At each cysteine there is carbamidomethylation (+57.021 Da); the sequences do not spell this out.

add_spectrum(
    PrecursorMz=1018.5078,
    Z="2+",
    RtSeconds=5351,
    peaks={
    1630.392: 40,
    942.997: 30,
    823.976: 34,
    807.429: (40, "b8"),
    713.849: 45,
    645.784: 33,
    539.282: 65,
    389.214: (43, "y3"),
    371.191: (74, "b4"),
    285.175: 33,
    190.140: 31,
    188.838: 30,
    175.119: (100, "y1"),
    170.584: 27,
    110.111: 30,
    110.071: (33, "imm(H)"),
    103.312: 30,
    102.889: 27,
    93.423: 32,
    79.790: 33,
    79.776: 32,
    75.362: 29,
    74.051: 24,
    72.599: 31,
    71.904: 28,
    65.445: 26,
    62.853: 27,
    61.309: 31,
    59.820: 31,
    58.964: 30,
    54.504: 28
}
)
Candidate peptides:
#1 ADALISVHPTFPAPDDVDR	60%
Observed mass: 2035.001 Da

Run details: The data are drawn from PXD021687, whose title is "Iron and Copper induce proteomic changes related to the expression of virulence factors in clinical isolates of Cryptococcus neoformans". The analysed material came from Cryptococcus neoformans VNI. enzyme=trypsin. Mass spectrometer: Q Exactive HF.